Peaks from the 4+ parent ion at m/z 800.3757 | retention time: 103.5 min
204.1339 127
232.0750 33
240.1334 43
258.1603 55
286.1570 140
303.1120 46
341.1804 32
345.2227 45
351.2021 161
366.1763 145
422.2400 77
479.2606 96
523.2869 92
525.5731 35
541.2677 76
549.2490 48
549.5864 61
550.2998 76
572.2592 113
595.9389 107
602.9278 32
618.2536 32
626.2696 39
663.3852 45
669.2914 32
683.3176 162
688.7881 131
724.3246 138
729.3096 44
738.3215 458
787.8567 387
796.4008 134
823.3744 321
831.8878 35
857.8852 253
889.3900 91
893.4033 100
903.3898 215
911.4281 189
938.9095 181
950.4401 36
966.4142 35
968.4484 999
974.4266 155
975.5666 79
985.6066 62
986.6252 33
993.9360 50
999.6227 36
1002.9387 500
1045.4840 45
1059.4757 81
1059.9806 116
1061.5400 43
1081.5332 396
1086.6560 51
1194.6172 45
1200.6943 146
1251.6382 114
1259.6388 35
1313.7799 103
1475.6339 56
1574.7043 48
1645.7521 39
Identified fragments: y2 +GK at 204.1339; y3 +F at 351.2021; y4 +A at 422.2400; y5 +T at 523.2869; y6 +C[Carbamidomethyl] at 683.3176; y7 +L at 796.4008; y8 +D at 911.4281; y9 +G at 968.4484; y10 +I at 1081.5332; y10^2+ at 541.2677; y11 +L at 1194.6172; y12 +G at 1251.6382; b3 +IDH at 366.1763; b4 +I at 479.2606; b4^2+ at 240.1334; b5 +A at 550.2998; b9 at 966.4142; b13^2+ at 688.7881; b14 +V at 1475.6339; b14^2+ at 738.3215; b15 +V at 1574.7043; b15^2+ at 787.8567; b15^3+ at 525.5731; b16 +A at 1645.7521; b16^2+ at 823.3744; b16^3+ at 549.2490; b17^2+ +C[Carbamidomethyl] at 903.3898; b18^2+ +A at 938.9095; b18^3+ at 626.2696; b19^2+ +A at 974.4266; b20^2+ +G at 1002.9387; b21^2+ +L at 1059.4757; y9-H2O at 950.4401; b14-H2O^2+ at 729.3096; b20-H2O^2+ at 993.9360; internal AC[Carbamidomethyl] at 232.0750; internal AC[Carbamidomethyl]A at 303.1120; b16^3+ isotope at 549.5864; b21^2+ isotope at 1059.9806
Leading candidate: IDHIAGDEDHTDGVVAC[Carbamidomethyl]AAGLIGDLC[Carbamidomethyl]TAFGK - 99%
Molecular formula: C135H212N38O48S2
Monoisotopic mass: 3197.4758 Da
Source protein: Importin subunit beta-1 (KPNB1, Q14974)
Location: 801-831
Species: Homo sapiens
Neutral mass: 3197.474 Da
Order not shown by the fragments: I1-H3, G6-D9, H10-G13, G30-K31

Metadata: The sample material stems from Homo sapiens. Recorded for this sample: strain: NB4; material: cells; medium: RPMI-1640; method: label-free nanoLC-MS/MS, Q Exactive, Top10 HCD. Ions fragmented via HCD.